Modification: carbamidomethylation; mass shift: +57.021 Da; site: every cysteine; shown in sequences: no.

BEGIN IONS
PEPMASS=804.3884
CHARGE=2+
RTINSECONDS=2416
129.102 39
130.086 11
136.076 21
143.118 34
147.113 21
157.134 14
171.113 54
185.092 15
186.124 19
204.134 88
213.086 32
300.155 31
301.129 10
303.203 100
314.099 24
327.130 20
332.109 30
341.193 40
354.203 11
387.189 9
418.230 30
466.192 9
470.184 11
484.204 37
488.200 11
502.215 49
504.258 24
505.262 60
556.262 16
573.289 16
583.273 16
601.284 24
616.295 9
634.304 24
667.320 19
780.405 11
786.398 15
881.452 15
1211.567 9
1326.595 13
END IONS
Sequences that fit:
#1 LAPDNSETLYYHGK | very high
PTMs: none; Chemical formula: C72H106N18O24; Calculated mass: 1606.7627 Da; Precursor mass error: -0.3 ppm; Bonds covered: 9 of 13; From protein: TPR domain protein (TDE_1125, Q73NM7)
What each peak is: y1-H2O (129.102); y1-NH3 (130.086); imm(Y) (136.076); y1 (147.113); a2 (157.134); y2-H2O (186.124); y2 (204.134); internal PDN (327.130); y3 (341.193); y4 (504.258); y5 (667.320); y6 (780.405); y7 (881.452); y10 (1211.567); y11 (1326.595)

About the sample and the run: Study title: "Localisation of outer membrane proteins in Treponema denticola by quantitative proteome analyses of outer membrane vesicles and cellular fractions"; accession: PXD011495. The sample under study is from Treponema denticola ATCC 35405. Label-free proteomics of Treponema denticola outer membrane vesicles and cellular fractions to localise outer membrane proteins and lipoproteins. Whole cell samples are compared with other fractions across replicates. The sample: strain: ATCC 35405. The proteins had been digested by trypsin. Peptides were fragmented with HCD and the spectra were recorded on Q Exactive.